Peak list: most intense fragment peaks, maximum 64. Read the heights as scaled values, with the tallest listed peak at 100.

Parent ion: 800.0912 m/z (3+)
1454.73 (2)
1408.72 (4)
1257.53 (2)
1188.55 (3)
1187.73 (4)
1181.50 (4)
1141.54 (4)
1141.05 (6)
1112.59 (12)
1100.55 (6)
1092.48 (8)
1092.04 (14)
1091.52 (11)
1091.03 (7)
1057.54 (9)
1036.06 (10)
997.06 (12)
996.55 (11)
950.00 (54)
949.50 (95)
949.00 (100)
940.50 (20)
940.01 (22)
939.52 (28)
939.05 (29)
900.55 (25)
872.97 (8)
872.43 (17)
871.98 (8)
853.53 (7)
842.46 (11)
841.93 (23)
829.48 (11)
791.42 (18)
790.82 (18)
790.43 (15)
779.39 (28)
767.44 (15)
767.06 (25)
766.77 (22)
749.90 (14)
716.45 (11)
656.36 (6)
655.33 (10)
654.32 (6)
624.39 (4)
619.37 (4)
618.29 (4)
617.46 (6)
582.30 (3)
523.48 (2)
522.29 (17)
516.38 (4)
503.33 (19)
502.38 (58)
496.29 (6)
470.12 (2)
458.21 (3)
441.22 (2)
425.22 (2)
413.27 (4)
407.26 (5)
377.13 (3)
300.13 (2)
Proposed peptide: IHRDNAQRGYSAEAIVDTILR
Assignment confidence: 0.99
Precursor mass error: +0.2 ppm; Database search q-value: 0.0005; Organism: Acidithiobacillus caldus; Neutral mass: 2397.252 Da
Labelled peaks: 407.26: b3, 496.29: b8²⁺, 502.38: y4, 503.33: y4 M+1, 522.29: b4, 523.48: b4 M+1, 617.46: y5, 619.37: b5-NH3, 716.45: y6, 749.90: b13²⁺, 829.48: y7, 841.93: b15²⁺, 900.55: y8, 939.05: y17²⁺, 949.00: b17²⁺, 996.55: y18²⁺, 1100.55: y10, 1112.59: b20²⁺, 1187.73: y11, 1188.55: y11 M+1

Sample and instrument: Sample organism: Acidithiobacillus caldus. Recorded for this sample: material: planktonic cells. The protease here was trypsin. Measurements were performed with LTQ Orbitrap Elite as the instrument. Fragment masses are of low resolution, good to about 0.5 m/z.